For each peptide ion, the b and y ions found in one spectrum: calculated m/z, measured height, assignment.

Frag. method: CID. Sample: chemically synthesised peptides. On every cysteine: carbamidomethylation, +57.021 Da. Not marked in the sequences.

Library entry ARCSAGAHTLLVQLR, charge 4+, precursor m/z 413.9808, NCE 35
[144.605 17] <y2++>,
[175.119 637] <y1+>,
[208.634 366] <y3++>,
[228.146 253] <b2+>,
[238.108 85] <b4++>,
[258.169 787] <y4++>,
[271.126 57] <b8+++>,
[273.626 1180] <b5++>,
[288.203 1383] <y2+>,
[302.137 75] <b6++>,
[314.711 2607] <y5++>,
[327.206 95] <y8+++>,
[350.885 119] <y9+++>,
[369.893 216] <y10+++>,
[371.253 482] <y6++>,
[380.198 650] <b11+++>,
[388.176 1790] <b3+>,
[406.185 529] <b8++>,
[416.262 49] <y3+>,
[422.582 39] <y12+++>,
[455.907 724] <b13+++>,
[475.208 215] <b4+>,
[490.306 151] <y8++>,
[493.601 150] <b14+++>,
[513.251 2146] <b10++>,
[515.330 1196] <y4+>,
[525.825 174] <y9++>,
[546.245 428] <b5+>,
[554.335 3667] <y10++>,
[569.793 10000] <b11++>,
[589.854 200] <y11++>,
[603.267 11] <b6+>,
[619.327 1670] <b12++>,
[628.414 200] <y5+>,
[633.370 49] <y12++>,
[674.304 19] <b7+>,
[683.356 179] <b13++>,
[713.385 166] <y13++>,
[741.498 17] <y6+>,
[811.363 3] <b8+>,
[842.546 6] <y7+>,
[979.605 4] <y8+>

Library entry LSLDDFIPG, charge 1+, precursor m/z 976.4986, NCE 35
[286.176 36] <y3+>,
[314.207 11] <b3+>,
[429.234 243] <b4+>,
[544.261 261] <b5+>,
[548.271 42] <y5+>,
[663.298 126] <y6+>,
[691.330 1665] <b6+>,
[776.383 1012] <y7+>,
[804.414 10000] <b7+>,
[901.467 1085] <b8+>

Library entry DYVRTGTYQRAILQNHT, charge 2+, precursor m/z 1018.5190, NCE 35
[371.167 122] <y3+>,
[378.166 50] <b3+>,
[499.226 113] <y4+>,
[534.267 448] <b4+>,
[612.310 448] <y5+>,
[620.807 73] <b10++>,
[622.331 32] <y10++>,
[635.315 175] <b5+>,
[656.326 130] <b11++>,
[672.855 57] <y11++>,
[692.336 85] <b6+>,
[701.365 29] <y12++>,
[712.868 97] <b12++>,
[725.394 192] <y6+>,
[751.889 82] <y13++>,
[769.410 252] <b13++>,
[793.384 166] <b7+>,
[796.431 428] <y7+>,
[829.940 239] <y14++>,
[833.439 1108] <b14++>,
[879.474 903] <y15++>,
[890.460 2269] <b15++>,
[952.532 4580] <y8+>,
[956.447 497] <b8+>,
[961.006 10000] <y16++>,
[1080.591 184] <y9+>,
[1084.506 353] <b9+>,
[1240.607 302] <b10+>,
[1243.654 265] <y10+>,
[1311.644 85] <b11+>,
[1344.702 139] <y11+>,
[1401.723 480] <y12+>,
[1424.728 137] <b12+>,
[1502.771 745] <y13+>,
[1537.812 69] <b13+>,
[1658.872 14] <y14+>,
[1665.871 131] <b14+>,
[1779.914 49] <b15+>

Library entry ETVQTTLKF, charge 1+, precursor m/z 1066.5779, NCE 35
[330.166 73] <b3+>,
[407.265 434] <y3+>,
[458.225 711] <b4+>,
[508.313 4070] <y4+>,
[559.272 631] <b5+>,
[609.361 4172] <y5+>,
[660.320 950] <b6+>,
[737.419 10000] <y6+>,
[773.404 2319] <b7+>,
[836.488 1150] <y7+>,
[901.499 1553] <b8+>,
[937.535 1057] <y8+>

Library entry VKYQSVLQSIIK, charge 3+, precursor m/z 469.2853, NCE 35
[147.113 355] <y1+>,
[187.144 225] <y3++>,
[196.121 3] <b3++>,
[228.171 526] <b2+>,
[230.660 38] <y4++>,
[260.150 432] <b4++>,
[260.197 432] <y2+>,
[294.689 855] <y5++>,
[303.666 500] <b5++>,
[351.231 3723] <y6++>,
[353.200 2898] <b6++>,
[373.281 360] <y3+>,
[391.234 116] <b3+>,
[400.766 2810] <y7++>,
[409.742 1927] <b7++>,
[444.282 615] <y8++>,
[460.313 3054] <y4+>,
[473.771 56] <b8++>,
[508.311 290] <y9++>,
[517.287 254] <b9++>,
[519.293 544] <b4+>,
[573.830 599] <b10++>,
[588.372 5532] <y5+>,
[606.325 841] <b5+>,
[630.372 1130] <b11++>,
[653.890 1129] <y11++>,
[701.456 10000] <y6+>,
[705.393 2211] <b6+>,
[800.524 560] <y7+>,
[818.477 498] <b7+>,
[887.556 211] <y8+>,
[946.536 37] <b8+>,
[1015.615 39] <y9+>,
[1033.568 23] <b9+>,
[1146.652 31] <b10+>,
[1178.678 5] <y10+>

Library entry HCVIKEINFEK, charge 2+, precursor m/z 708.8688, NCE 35
[276.155 507] <y2+>,
[298.097 4514] <b2+>,
[390.200 93] <y6++>,
[397.165 1842] <b3+>,
[423.224 1026] <y3+>,
[440.739 57] <b7++>,
[454.248 211] <y7++>,
[497.761 249] <b8++>,
[510.249 3235] <b4+>,
[537.267 1648] <y4+>,
[571.295 538] <b9++>,
[635.816 1973] <b10++>,
[638.344 1145] <b5+>,
[640.339 10000] <y10++>,
[650.351 2371] <y5+>,
[767.387 573] <b6+>,
[779.393 2920] <y6+>,
[880.471 1647] <b7+>,
[907.488 4192] <y7+>,
[994.514 1272] <b8+>,
[1020.572 4751] <y8+>,
[1119.641 7749] <y9+>,
[1141.582 1357] <b9+>,
[1270.625 945] <b10+>,
[1279.672 1658] <y10+>

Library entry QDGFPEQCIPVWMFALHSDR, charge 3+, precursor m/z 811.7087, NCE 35
[244.093 101] <b2+>,
[257.622 4] <y4++>,
[290.146 41] <y2+>,
[301.114 126] <b3+>,
[314.164 37] <y5++>,
[349.683 29] <y6++>,
[377.178 186] <y3+>,
[423.217 130] <y7++>,
[448.183 594] <b4+>,
[514.237 450] <y4+>,
[545.235 25] <b5+>,
[581.777 335] <y9++>,
[627.321 416] <y5+>,
[631.311 39] <y10++>,
[674.278 181] <b6+>,
[679.837 533] <y11++>,
[698.358 396] <y6+>,
[736.379 337] <y12++>,
[802.337 334] <b7+>,
[816.395 84] <y13++>,
[845.426 375] <y7+>,
[880.424 814] <y14++>,
[944.945 391] <y15++>,
[962.367 51] <b8+>,
[976.467 249] <y8+>,
[993.472 10000] <y16++>,
[1028.974 115] <b17++>,
[1067.006 160] <y17++>,
[1072.490 49] <b18++>,
[1075.451 170] <b9+>,
[1095.517 979] <y18++>,
[1130.004 171] <b19++>,
[1153.030 155] <y19++>,
[1162.546 216] <y9+>,
[1172.504 13] <b10+>,
[1261.615 30] <y10+>,
[1271.573 55] <b11+>,
[1358.667 443] <y11+>,
[1457.652 14] <b12+>,
[1471.751 16] <y12+>,
[1588.692 4] <b13+>,
[1631.782 17] <y13+>,
[1735.761 3] <b14+>

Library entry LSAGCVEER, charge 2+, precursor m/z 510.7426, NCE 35
[175.119 522] <y1+>,
[201.123 2170] <b2+>,
[272.160 156] <b3+>,
[304.162 1300] <y2+>,
[329.182 435] <b4+>,
[346.655 1029] <y5++>,
[375.166 363] <y6++>,
[410.685 5269] <y7++>,
[433.204 3313] <y3+>,
[454.201 2856] <y8++>,
[489.213 820] <b5+>,
[532.273 3337] <y4+>,
[588.281 680] <b6+>,
[692.303 2443] <y5+>,
[717.324 562] <b7+>,
[749.325 6504] <y6+>,
[820.362 10000] <y7+>,
[846.366 467] <b8+>,
[907.394 2642] <y8+>

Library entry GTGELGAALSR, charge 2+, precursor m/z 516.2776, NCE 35
[159.076 159] <b2+>,
[175.119 333] <y1+>,
[216.098 39] <b3+>,
[262.151 1952] <y2+>,
[287.669 7] <y6++>,
[344.211 180] <y7++>,
[345.140 1121] <b4+>,
[375.235 1960] <y3+>,
[408.732 51] <y8++>,
[437.243 1177] <y9++>,
[446.272 2659] <y4+>,
[458.225 3413] <b5+>,
[487.767 202] <y10++>,
[574.331 10000] <y6+>,
[586.283 739] <b7+>,
[657.320 715] <b8+>,
[687.415 3860] <y7+>,
[770.404 1050] <b9+>,
[816.457 275] <y8+>,
[857.436 331] <b10+>,
[873.479 1201] <y9+>

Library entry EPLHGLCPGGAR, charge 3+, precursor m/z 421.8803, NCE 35
[152.092 10] <y3++>,
[175.119 128] <y1+>,
[227.103 4758] <b2+>,
[229.130 5234] <y5++>,
[239.126 29] <b4++>,
[246.156 147] <y2+>,
[303.178 369] <y3+>,
[309.145 1686] <y6++>,
[340.187 159] <b3+>,
[360.199 645] <y4+>,
[394.198 640] <y8++>,
[404.195 828] <b7++>,
[457.252 8623] <y5+>,
[462.727 1000] <y9++>,
[477.246 117] <b4+>,
[481.232 150] <b9++>,
[509.742 1378] <b10++>,
[519.269 10000] <y10++>,
[534.267 43] <b5+>,
[545.261 213] <b11++>,
[567.795 253] <y11++>,
[617.282 456] <y6+>,
[647.351 95] <b6+>,
[730.366 69] <y7+>,
[787.388 13] <y8+>,
[807.382 33] <b7+>,
[904.435 4] <b8+>,
[1018.477 5] <b10+>

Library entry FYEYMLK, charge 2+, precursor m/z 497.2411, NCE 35
[147.113 68] <y1+>,
[260.197 188] <y2+>,
[311.139 2203] <b2+>,
[342.175 9] <y5++>,
[391.237 250] <y3+>,
[423.707 166] <y6++>,
[440.182 466] <b3+>,
[554.301 1587] <y4+>,
[603.245 109] <b4+>,
[683.343 10000] <y5+>,
[734.285 144] <b5+>,
[846.407 1537] <y6+>,
[847.370 840] <b6+>

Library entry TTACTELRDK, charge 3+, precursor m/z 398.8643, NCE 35
[147.113 92] <y1+>,
[203.103 1000] <b2+>,
[262.140 20] <y2+>,
[266.166 481] <y4++>,
[274.140 7] <b3+>,
[381.211 1909] <y6++>,
[418.241 30] <y3+>,
[434.170 30] <b4+>,
[461.227 549] <y7++>,
[467.227 5] <b8++>,
[496.745 10000] <y8++>,
[524.740 170] <b9++>,
[531.325 43] <y4+>,
[535.218 4] <b5+>,
[547.269 1979] <y9++>,
[660.367 15] <y5+>,
[664.261 36] <b6+>,
[761.415 16] <y6+>

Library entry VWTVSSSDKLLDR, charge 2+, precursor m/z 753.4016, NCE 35
[286.155 2075] <b2+>,
[290.146 736] <y2+>,
[380.222 116] <y6++>,
[387.203 1833] <b3+>,
[403.230 1823] <y3+>,
[467.254 1104] <y8++>,
[486.271 969] <b4+>,
[495.748 182] <b9++>,
[510.770 2737] <y9++>,
[516.314 3579] <y4+>,
[552.290 1149] <b10++>,
[560.304 2737] <y10++>,
[573.303 1213] <b5+>,
[608.832 1454] <b11++>,
[610.828 8110] <y11++>,
[644.409 4780] <y5+>,
[660.335 2094] <b6+>,
[666.346 6279] <b12++>,
[703.867 6895] <y12++>,
[747.367 995] <b7+>,
[759.436 845] <y6+>,
[846.468 2900] <y7+>,
[862.394 1484] <b8+>,
[933.500 3857] <y8+>,
[990.489 1635] <b9+>,
[1020.532 10000] <y9+>,
[1103.573 2238] <b10+>,
[1119.600 3528] <y10+>,
[1216.657 992] <b11+>,
[1220.648 3535] <y11+>,
[1331.684 3650] <b12+>

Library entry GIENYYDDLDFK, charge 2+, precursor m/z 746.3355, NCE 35
[294.181 1532] <y2+>,
[300.155 370] <b3+>,
[409.208 1783] <y3+>,
[414.198 317] <b4+>,
[458.208 22] <y7++>,
[522.292 935] <y4+>,
[539.740 137] <y8++>,
[577.262 3181] <b5+>,
[637.319 1605] <y5+>,
[661.283 3235] <y10++>,
[717.825 324] <y11++>,
[740.325 36] <b6+>,
[752.346 1854] <y6+>,
[855.352 510] <b7+>,
[915.409 10000] <y7+>,
[970.379 390] <b8+>,
[1078.473 2441] <y8+>,
[1083.463 1073] <b9+>,
[1192.516 2839] <y9+>,
[1198.490 1371] <b10+>,
[1321.558 977] <y10+>,
[1345.558 715] <b11+>